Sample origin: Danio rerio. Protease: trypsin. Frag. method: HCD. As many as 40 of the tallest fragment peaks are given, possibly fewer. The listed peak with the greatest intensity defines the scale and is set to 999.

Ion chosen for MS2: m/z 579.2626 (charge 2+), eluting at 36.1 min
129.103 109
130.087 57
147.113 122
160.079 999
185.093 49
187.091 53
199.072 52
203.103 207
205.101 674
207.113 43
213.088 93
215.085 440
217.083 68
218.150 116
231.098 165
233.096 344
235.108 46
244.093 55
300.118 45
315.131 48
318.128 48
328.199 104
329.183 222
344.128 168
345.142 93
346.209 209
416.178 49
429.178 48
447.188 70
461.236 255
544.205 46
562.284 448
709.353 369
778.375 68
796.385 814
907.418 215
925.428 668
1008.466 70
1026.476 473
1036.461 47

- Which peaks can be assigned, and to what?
  129.103: y1-H2O+
130.087: y1-NH3+
147.113: y1+
199.072: ES-H2O internal
203.103: TE-CO internal
205.101: a2+
207.113: SF-CO internal
213.088: TE-H2O internal
215.085: b2-H2O+
217.083: ES internal
218.150: y2+
231.098: TE internal
233.096: b2+
235.108: SF internal
244.093: DQ internal
300.118: TES-H2O internal
315.131: DQA internal
318.128: TES internal
328.199: y3-H2O+
329.183: y3-NH3+
344.128: b3-H2O+
345.142: TDQ internal
346.209: y3+
416.178: TDQA internal
461.236: y4+
562.284: y5+
709.353: y6+
778.375: y7-H2O+
796.385: y7+
907.418: y8-H2O+
925.428: y8+
1008.466: y9-H2O+
1026.476: y9+

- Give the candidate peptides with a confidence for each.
  MTESFTDQAK
Confidence: high, 99%
Could also be: none in contention

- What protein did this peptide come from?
  Dihydropteridine reductase (qdprb.4, A8KB38), residues 68 to 77; the same sequence is also encoded elsewhere (other genes: 1).

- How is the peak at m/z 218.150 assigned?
  It is y2+ at m/z 218.150: the last 2 residues (AK), charge 1+.

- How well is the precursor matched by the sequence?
  m/z calculated: 579.2608. Resulting error: +3.1 ppm.

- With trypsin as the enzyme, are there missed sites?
  The peptide contains none.